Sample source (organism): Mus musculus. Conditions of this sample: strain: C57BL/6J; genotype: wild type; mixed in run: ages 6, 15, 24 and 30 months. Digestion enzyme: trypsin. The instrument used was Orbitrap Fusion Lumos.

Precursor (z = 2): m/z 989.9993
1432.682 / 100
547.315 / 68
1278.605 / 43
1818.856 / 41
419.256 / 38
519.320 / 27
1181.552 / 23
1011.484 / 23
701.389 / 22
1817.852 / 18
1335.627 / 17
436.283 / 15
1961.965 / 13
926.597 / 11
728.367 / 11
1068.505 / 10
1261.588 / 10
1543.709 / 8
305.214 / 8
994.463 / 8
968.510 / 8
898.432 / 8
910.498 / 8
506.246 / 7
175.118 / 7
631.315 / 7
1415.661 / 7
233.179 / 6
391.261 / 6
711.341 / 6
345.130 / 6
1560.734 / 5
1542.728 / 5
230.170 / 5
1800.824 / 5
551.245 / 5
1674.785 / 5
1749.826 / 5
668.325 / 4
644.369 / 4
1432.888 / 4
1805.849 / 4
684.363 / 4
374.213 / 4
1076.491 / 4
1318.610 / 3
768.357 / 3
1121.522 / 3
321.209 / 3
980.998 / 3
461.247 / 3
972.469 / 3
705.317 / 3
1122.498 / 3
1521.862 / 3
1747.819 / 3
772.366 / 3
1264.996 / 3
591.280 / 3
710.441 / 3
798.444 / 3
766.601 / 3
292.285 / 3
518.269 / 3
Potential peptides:
1) [TMTpro]-NQPGPP[Oxidation]GP[Oxidation]P[Oxidation]GPP[Oxidation]GSAGAR (likely)
Neutral mass: 1977.984 Da
Peaks accounted for:
1432.682 / 100 y16
547.315 / 68 b2
1278.605 / 43 y14
1818.856 / 41 ?
419.256 / 38 b1
519.320 / 27 a2
1181.552 / 23 y13
1011.484 / 23 y11
701.389 / 22 b4
1817.852 / 18 ?
1335.627 / 17 y15
436.283 / 15 ?
1961.965 / 13 ?
926.597 / 11 ?
728.367 / 11 y8
1068.505 / 10 y12
1261.588 / 10 y14-NH3
1543.709 / 8 y17-NH3
305.214 / 8 whole tag
994.463 / 8 y11-NH3
968.510 / 8 b7
898.432 / 8 y10
910.498 / 8 ?
506.246 / 7 y11^2+
175.118 / 7 y1
631.315 / 7 y7
1415.661 / 7 y16-NH3
233.179 / 6 ?
391.261 / 6 a1
711.341 / 6 y8-NH3
345.130 / 6 ?
1560.734 / 5 y17
1542.728 / 5 y17-H2O
230.170 / 5 ?
1800.824 / 5 ?
551.245 / 5 int PP[Oxidation]GP[Oxidation]P[Oxidation]G
1674.785 / 5 ?
1749.826 / 5 ?
668.325 / 4 ?
644.369 / 4 b3
1432.888 / 4 ?
1805.849 / 4 ?
684.363 / 4 b4-NH3
374.213 / 4 y4
1076.491 / 4 ?
1318.610 / 3 y15-NH3
768.357 / 3 y9-NH3
1121.522 / 3 ?
321.209 / 3 ?
980.998 / 3 prec-H2O^2+
461.247 / 3 y5
972.469 / 3 ?
705.317 / 3 ?
1122.498 / 3 ?
1521.862 / 3 ?
1747.819 / 3 ?
772.366 / 3 y17-NH3^2+
1264.996 / 3 ?
591.280 / 3 y13^2+
710.441 / 3 ?
798.444 / 3 b5
766.601 / 3 ?
292.285 / 3 ?
518.269 / 3 y6